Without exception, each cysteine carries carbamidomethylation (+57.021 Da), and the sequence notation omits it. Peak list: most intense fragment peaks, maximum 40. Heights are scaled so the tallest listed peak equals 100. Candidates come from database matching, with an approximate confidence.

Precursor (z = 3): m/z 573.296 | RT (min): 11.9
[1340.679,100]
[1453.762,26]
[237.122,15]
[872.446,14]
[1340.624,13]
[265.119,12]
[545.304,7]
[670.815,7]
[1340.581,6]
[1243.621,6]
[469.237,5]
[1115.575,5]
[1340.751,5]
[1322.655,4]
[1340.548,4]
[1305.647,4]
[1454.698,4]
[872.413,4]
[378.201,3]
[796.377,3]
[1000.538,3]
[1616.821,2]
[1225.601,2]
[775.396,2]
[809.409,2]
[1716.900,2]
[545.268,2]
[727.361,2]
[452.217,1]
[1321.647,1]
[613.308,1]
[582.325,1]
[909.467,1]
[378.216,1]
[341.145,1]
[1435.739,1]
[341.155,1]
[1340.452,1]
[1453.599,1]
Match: TYIPQDKPTEPTATR
Est. probability: 99%
PTMs: none
Elemental formula: C75H120N20O26
Theoretical neutral mass: 1716.8683 Da
Cleavages seen: 9 of 14
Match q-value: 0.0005
Order not shown by the fragments: T9-E10, P11-R15
Annotation: 1340.68 (y12+); 1453.76 (y13+); 237.12 (a2+); 872.45 (y8+); 265.12 (b2+); 545.30 (y5+); 1243.62 (y11+); 469.24 (int(PQDK)); 1115.58 (y10+); 1322.66 (y12-H2O+); 378.20 (b3+); 1000.54 (y9+); 1616.82 (y14+); 1225.60 (y11-H2O+); 775.40 (y7+); 613.31 (y11-H2O++); 341.15 (int(PQD)); 1435.74 (y13-H2O+)

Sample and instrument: Protease for the digest: trypsin. Spectra from autoflex, fragmentation method CID.